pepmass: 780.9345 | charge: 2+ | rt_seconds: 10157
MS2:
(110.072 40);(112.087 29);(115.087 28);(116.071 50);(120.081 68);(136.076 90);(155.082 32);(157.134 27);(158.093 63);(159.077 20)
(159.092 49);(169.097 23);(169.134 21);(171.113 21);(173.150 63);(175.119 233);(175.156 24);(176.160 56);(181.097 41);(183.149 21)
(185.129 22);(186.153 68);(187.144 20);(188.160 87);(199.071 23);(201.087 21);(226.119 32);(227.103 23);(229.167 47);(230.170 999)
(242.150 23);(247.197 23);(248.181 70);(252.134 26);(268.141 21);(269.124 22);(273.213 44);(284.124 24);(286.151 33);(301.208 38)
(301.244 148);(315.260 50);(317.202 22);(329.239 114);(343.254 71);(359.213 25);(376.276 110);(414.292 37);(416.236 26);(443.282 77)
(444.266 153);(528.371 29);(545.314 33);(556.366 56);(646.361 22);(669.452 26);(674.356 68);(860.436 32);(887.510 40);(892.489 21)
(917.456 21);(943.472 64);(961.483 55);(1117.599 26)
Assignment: (+229.16)-VDTEWTIALQR
Assignment confidence: 0.99
Molecular formula: C67[13C]4H114N17[15N]O21 | Matched intensity: 54% | Backbone bonds with an ion: 7 of 10 | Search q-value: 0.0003 | Neutral mass: 1559.854 Da | Order taken from the database: I7-Q10
Marked peaks:
112.09,imm(R-NH3)
158.09,y1-NH3
159.09,imm(W)
175.12,y1
230.17,cleaved tag
286.15,y2-NH3
301.24,a1
329.24,b1
444.27,b2
545.31,b3
646.36,a4
674.36,b4
860.44,b5
887.51,y7
943.47,b6-H2O
961.48,b6
1117.60,y9

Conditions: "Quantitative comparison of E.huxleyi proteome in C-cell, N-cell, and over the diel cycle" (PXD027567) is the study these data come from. Sample organism: Emiliania huxleyi. The protein sample was treated with trypsin for digestion. How were the spectra acquired? On Q Exactive HF, using HCD.